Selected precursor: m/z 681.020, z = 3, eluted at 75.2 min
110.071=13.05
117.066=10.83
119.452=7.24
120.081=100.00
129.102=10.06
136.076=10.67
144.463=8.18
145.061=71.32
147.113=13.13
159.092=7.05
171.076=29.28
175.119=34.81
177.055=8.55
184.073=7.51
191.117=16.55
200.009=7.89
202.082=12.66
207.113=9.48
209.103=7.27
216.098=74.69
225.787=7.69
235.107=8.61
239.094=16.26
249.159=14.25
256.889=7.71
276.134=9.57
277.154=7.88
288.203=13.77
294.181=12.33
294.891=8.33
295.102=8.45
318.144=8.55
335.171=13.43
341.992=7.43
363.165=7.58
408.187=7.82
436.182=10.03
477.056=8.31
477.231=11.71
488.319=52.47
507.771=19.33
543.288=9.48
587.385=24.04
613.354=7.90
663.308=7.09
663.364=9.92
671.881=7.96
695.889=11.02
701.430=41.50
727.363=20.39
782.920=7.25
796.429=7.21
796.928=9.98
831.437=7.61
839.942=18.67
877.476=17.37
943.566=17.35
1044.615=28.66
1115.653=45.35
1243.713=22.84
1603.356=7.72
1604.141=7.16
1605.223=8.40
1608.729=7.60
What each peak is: 175.119 is y1 +R; 288.203 is y2 +L; 488.319 is y4 +SL; 587.385 is y5 +V; 701.430 is y6 +N; 943.566 is y7 +K[GG]; 1044.615 is y8 +T; 1115.653 is y9 +A; 1243.713 is y10 +Q; 695.889 is y11 2+ +F; 796.429 is y13 2+ +SN; 839.942 is y14 2+ +S; 145.061 is b2 +SG; 216.098 is b3 +A; 363.165 is b4 +F; 613.354 is y10-H2O 2+; 831.437 is y14-NH3 2+; 117.066 is a2; 335.171 is a4; 184.073 is int SN-H2O; 202.082 is int SN; 207.113 is int FS-CO; 235.107 is int FS; 276.134 is int FQ; 436.182 is int FSSN; 543.288 is int QATK[GG]; 120.081 is immonium F; 796.928 is y13 2+ M+1
Rank 1: SGAFSSNFQATK[GG]NVSLLR [very strong]
Chemical formula: C88H141N27O29
Monoisotopic mass: 2040.0389 Da
Matched intensity: 64%
Backbone bonds with an ion: 14 of 17
Protein match: Thioredoxin binding protein TBP-2/VDUP1 (A0A0F7SMM4)
Taxon: Phaffia rhodozyma
Precursor neutral mass: 2040.038 Da
Order not fixed by the main ion series: S1-G2, S6-N7, S15-L16

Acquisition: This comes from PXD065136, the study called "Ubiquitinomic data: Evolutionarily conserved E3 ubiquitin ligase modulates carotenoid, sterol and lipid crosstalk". The sample was taken from Phaffia rhodozyma. Sample conditions: strain: CBS 6938; material: cells; time: 12 h culture; extract: K-ε-GG ubiquitin remnant peptide enrichment. Proteins were subjected to digestion with trypsin. The instrument in this experiment was Q Exactive HF-X; ions were fragmented by HCD.